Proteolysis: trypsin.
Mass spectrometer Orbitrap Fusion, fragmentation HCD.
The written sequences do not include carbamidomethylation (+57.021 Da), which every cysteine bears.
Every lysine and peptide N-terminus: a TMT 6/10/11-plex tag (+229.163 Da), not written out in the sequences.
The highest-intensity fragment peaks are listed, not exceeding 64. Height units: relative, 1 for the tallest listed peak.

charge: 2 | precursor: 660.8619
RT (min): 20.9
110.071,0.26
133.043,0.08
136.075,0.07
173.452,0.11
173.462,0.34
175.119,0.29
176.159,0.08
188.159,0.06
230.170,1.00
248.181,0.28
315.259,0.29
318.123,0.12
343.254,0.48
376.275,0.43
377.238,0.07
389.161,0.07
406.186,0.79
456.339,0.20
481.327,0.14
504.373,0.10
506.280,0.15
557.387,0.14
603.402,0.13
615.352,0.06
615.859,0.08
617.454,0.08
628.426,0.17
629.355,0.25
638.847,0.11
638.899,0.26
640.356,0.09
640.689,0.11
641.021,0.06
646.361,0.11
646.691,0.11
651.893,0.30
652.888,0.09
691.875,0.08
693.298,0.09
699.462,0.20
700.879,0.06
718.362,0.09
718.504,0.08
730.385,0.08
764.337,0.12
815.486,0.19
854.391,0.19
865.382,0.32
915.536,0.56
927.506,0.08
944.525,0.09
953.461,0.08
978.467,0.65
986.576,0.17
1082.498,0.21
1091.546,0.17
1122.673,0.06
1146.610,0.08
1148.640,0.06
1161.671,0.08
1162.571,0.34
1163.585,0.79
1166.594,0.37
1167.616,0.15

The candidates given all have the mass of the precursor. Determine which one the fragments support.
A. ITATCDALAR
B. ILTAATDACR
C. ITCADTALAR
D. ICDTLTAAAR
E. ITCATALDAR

Option B: ILTAATDACR.

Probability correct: 99%
Ion assignments: 230.170 tag ion, 406.186 y3+, 978.467 y9+, 915.536 b7+, 343.254 b1+, 865.382 y8+, 175.119 y1+, 315.259 a1+, 456.339 b2+, 699.462 b5+, 628.426 b4+, 986.576 b8+, 557.387 b3+, 764.337 y7+, 318.123 y2-NH3+, 693.298 y6+, 1146.610 b9+, 133.043 imm C(cam), 389.161 y3-NH3+